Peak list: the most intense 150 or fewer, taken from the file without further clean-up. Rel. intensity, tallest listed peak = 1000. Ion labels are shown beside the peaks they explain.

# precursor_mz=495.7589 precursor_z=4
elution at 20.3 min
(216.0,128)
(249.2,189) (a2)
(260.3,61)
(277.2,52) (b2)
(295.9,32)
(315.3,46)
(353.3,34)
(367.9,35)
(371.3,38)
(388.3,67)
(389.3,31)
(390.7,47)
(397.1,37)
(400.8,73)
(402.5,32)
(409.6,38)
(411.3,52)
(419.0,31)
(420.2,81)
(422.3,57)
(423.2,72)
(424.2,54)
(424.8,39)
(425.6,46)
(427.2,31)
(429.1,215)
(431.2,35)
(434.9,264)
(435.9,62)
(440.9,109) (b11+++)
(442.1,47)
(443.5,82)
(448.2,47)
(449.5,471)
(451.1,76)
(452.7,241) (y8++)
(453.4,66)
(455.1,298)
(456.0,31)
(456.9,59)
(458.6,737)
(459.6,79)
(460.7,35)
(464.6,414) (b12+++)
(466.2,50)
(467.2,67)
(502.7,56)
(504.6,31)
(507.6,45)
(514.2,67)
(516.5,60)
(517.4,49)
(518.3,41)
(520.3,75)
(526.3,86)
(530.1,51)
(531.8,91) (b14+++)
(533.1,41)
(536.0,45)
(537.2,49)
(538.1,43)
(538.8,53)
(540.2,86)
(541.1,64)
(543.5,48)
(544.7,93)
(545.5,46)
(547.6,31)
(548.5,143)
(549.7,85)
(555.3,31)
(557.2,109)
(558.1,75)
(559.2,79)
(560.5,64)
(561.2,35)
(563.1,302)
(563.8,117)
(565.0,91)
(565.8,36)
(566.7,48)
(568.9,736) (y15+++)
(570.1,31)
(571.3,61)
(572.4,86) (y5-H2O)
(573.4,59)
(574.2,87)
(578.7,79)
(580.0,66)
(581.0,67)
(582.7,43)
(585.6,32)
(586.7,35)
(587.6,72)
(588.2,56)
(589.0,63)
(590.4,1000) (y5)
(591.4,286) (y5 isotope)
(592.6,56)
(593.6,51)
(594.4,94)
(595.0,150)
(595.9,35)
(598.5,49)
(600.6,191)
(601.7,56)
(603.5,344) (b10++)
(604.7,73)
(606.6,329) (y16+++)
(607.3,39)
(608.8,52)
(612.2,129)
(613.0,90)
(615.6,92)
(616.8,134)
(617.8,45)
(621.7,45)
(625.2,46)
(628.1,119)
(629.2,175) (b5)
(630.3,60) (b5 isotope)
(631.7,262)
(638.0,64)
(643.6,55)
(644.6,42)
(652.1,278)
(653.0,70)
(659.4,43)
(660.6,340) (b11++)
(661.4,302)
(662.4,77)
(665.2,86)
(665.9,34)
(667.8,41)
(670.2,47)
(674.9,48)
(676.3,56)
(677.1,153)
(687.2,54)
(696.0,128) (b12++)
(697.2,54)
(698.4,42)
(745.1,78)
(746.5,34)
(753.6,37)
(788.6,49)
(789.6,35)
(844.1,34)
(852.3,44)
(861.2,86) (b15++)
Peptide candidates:
1) YIKSHYKVGENADSQIK (0.99)
Error: -2.4 ppm | Cleavages seen: 9 of 16 | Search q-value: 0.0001 | Protein match: Histone H1.0 (H1-0, P07305)

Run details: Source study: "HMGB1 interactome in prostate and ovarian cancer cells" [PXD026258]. Sample species: Homo sapiens. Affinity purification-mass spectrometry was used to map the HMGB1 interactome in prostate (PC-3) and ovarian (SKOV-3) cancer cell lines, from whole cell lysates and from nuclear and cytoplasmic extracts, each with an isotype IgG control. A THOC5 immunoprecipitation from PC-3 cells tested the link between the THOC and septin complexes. Proteolytic enzyme: trypsin. Fragment spectra were generated by CID and measured on LTQ Orbitrap Velos. Fragment m/z values are accurate only to about 0.5.